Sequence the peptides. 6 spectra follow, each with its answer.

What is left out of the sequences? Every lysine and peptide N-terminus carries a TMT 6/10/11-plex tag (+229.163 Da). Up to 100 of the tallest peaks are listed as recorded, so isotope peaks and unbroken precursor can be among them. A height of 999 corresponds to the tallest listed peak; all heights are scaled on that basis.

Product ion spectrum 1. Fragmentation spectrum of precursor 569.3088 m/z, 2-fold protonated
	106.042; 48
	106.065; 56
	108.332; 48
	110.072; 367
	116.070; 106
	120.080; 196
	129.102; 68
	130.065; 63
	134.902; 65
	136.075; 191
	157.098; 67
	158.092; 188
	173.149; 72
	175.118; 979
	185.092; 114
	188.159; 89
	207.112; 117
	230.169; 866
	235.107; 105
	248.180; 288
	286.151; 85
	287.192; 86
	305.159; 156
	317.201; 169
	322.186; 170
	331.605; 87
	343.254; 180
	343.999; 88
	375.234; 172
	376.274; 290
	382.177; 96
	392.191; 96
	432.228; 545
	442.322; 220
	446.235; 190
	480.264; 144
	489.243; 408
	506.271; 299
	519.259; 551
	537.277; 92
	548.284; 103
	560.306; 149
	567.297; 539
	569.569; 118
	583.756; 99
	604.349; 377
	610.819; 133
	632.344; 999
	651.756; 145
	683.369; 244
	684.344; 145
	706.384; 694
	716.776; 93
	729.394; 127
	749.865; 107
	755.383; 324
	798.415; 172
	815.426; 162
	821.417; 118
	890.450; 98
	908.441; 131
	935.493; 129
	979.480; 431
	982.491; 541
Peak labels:
175.118	y1 +R
322.186	y2 +F
506.271	y4 +PS
706.384	y6 +SL
821.417	y7 +D
317.201	b1 +S
432.228	b2 +D
519.259	b3 +S
632.344	b4 +L
729.394	b5 +P
158.092	y1-NH3
305.159	y2-NH3
392.191	y3-NH3
489.243	y4-NH3
798.415	b6-H2O
604.349	a4
560.306	precursor-H2O++
157.098	internal-PS-CO
185.092	internal-PS
207.112	internal-SF-CO
235.107	internal-SF
120.080	immonium F
230.169	tag ion
Likeliest peptide: SDSLPSFR (prob. 0.99)
Chemical formula: C47[13C]4H81N12[15N]O16 | Neutral mass: 1136.603 Da | Stretches of unproven order: none

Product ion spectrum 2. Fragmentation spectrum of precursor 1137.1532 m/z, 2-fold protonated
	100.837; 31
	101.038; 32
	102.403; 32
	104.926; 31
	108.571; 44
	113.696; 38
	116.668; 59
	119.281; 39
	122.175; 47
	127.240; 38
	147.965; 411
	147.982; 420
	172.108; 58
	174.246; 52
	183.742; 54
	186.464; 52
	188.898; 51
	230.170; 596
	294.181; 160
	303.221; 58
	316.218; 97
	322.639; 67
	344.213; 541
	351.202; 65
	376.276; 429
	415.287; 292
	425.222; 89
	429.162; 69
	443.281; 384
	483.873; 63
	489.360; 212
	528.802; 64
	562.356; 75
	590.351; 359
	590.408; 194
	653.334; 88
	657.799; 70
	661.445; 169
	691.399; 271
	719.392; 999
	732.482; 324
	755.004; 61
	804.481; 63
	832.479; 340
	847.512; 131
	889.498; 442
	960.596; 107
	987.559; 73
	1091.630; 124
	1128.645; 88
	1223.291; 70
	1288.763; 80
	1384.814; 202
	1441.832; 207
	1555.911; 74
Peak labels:
376.276	y1 +K
489.360	y2 +L
590.408	y3 +T
661.445	y4 +A
732.482	y5 +A
847.512	y6 +D
960.596	y7 +L
1091.630	y8 +M
1384.814	y11 +PPV
1441.832	y12 +G
344.213	b1 +N
443.281	b2 +V
590.351	b3 +F
719.392	b4 +E
832.479	b5 +L
889.498	b6 +G
316.218	a1
415.287	a2
562.356	a3
691.399	a4
804.481	a5
1128.645	precursor-NH3++
294.181	internal-PPV
351.202	internal-GPPV
425.222	internal-PPVM
653.334	internal-PPVMLD
230.170	tag ion
Likeliest peptide: NVFELGPPVMLDAATLK (prob. 0.99)
Chemical formula: C99[13C]8H175N21[15N]2O28S | Neutral mass: 2272.292 Da | Stretches of unproven order: P7-V9

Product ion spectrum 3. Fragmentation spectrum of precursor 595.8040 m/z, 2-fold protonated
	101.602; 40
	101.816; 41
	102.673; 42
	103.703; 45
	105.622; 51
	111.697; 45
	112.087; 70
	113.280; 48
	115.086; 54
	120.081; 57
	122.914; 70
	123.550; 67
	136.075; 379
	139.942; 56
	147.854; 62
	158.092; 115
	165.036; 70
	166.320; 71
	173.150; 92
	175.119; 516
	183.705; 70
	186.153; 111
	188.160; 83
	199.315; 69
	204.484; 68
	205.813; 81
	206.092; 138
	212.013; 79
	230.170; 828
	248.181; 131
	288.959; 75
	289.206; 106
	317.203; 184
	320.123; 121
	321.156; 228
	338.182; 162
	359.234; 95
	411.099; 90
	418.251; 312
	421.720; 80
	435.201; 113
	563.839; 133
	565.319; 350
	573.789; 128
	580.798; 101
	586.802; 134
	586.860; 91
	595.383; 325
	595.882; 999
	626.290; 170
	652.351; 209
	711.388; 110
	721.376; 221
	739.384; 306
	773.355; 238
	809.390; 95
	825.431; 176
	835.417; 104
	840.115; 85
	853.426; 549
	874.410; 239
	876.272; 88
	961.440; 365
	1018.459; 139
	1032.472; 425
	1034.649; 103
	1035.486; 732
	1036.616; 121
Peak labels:
175.119	y1 +R
338.182	y2 +Y
626.290	y5 +SSN
773.355	y6 +F
874.410	y7 +T
317.203	b1 +S
418.251	b2 +T
565.319	b3 +F
652.351	b4 +S
739.384	b5 +S
853.426	b6 +N
158.092	y1-NH3
321.156	y2-NH3
435.201	y3-NH3
721.376	b5-H2O
835.417	b6-H2O
289.206	a1
711.388	a5
825.431	a6
586.802	precursor-H2O++
112.087	immonium R-NH3
120.081	immonium F
136.075	immonium Y
230.170	tag ion
Likeliest peptide: STFSSNYR (prob. 0.99)
Chemical formula: C49[13C]4H80N13[15N]O17 | Neutral mass: 1189.593 Da | Stretches of unproven order: none

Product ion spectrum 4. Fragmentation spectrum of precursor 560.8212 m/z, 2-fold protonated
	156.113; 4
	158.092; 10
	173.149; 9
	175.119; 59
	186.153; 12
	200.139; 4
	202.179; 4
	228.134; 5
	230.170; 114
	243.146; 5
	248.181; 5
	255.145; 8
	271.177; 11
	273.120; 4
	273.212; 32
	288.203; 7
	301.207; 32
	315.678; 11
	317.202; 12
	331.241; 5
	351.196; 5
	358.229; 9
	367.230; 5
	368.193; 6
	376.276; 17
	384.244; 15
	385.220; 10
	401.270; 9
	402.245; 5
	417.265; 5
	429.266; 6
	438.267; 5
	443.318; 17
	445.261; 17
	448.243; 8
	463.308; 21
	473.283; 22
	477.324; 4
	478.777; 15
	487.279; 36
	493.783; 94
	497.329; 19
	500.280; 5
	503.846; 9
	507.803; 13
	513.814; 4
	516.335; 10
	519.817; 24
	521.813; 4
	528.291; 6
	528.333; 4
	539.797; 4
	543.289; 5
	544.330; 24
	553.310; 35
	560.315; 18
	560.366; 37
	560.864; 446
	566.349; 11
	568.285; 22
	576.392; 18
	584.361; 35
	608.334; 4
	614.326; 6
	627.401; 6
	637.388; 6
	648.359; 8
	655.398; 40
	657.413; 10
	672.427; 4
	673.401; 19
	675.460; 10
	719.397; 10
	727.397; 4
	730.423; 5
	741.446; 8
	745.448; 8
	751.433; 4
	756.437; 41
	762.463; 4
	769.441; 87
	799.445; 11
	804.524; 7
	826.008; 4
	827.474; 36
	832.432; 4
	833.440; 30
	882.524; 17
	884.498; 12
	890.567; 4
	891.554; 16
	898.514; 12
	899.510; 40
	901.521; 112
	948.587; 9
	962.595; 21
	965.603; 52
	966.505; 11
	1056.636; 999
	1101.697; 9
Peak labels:
175.119	y1 +R
288.203	y2 +I
402.245	y3 +N
473.283	y4 +A
673.401	y6 +LS
301.207	b1 +A
448.243	b2 +M[+15.9949]
648.359	b4 +LS
719.397	b5 +A
833.440	b6 +N
158.092	y1-NH3
271.177	y2-NH3
385.220	y3-NH3
543.289	y5-NH3
756.437	y7-CH4SO
384.244	b2-CH4SO
497.329	b3-CH4SO
584.361	b4-CH4SO
655.398	b5-CH4SO
769.441	b6-CH4SO
882.524	b7-CH4SO
273.212	a1
230.170	tag ion
Likeliest peptide: AM[+15.9949]LSANIR (prob. 0.90)
Chemical formula: C44[13C]4H86N13[15N]O14S | Neutral mass: 1119.628 Da | Stretches of unproven order: L3-S4

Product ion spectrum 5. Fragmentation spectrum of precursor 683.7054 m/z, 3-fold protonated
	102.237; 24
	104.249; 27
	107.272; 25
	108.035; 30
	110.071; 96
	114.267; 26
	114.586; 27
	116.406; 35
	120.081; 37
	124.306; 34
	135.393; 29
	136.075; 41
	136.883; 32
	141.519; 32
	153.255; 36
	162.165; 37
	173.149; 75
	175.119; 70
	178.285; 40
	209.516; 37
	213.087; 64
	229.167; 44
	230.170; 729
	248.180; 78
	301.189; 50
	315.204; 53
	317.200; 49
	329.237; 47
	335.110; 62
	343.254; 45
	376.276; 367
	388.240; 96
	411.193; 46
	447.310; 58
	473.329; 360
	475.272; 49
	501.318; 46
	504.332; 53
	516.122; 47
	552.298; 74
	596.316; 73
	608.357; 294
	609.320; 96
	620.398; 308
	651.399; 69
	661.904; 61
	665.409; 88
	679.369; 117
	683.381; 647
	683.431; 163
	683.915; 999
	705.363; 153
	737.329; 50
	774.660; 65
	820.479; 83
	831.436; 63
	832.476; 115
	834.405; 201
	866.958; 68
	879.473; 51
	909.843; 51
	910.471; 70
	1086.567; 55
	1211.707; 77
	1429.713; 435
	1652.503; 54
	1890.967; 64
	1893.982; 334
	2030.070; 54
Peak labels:
376.276	y1 +K
473.329	y2 +P
620.398	y3 +F
832.476	y5 +PD
608.357	y8++ +LRN
831.436	y12++
866.958	y13++ +A
317.200	b1 +S
388.240	b2 +A
475.272	b3 +S
705.363	b5 +TE
834.405	b6 +E
552.298	b8++ +LR
609.320	b9++ +N
1429.713	b11 +PD
1086.567	b8-NH3
213.087	internal-PD
120.081	immonium F
230.170	tag ion
Likeliest peptide: SASTEELRNPDFPK (prob. 0.99)
Chemical formula: C84[13C]8H147N21[15N]2O29 | Neutral mass: 2048.094 Da | Stretches of unproven order: T4-E5, L7-R8, P10-D11

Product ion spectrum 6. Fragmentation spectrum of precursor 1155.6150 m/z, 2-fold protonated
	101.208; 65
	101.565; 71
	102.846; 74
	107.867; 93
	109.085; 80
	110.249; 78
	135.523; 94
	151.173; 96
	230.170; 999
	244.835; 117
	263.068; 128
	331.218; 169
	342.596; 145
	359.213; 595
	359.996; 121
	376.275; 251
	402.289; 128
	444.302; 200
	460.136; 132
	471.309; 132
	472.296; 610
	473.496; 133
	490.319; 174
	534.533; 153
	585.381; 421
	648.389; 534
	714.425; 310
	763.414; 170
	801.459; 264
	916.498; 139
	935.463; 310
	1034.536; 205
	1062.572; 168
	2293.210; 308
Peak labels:
376.275	y1 +K
490.319	y2 +N
648.389	y4 +GT
763.414	y5 +D
935.463	y7 +GD
1034.536	y8 +V
359.213	b1 +E
472.296	b2 +L
585.381	b3 +L
714.425	b4 +E
801.459	b5 +S
1062.572	b7 +NF
331.218	a1
444.302	a2
230.170	tag ion
Likeliest peptide: ELLESNFTLVGDDGTNK (prob. 0.99)
Chemical formula: C95[13C]8H166N22[15N]2O35 | Neutral mass: 2309.215 Da | Stretches of unproven order: N6-F7, T8-L9, G11-D12, G14-T15

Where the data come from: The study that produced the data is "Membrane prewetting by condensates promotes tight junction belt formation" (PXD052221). The sample is from Canis lupus familiaris. Proteins were digested with trypsin. The spectra were recorded on Orbitrap Fusion Lumos.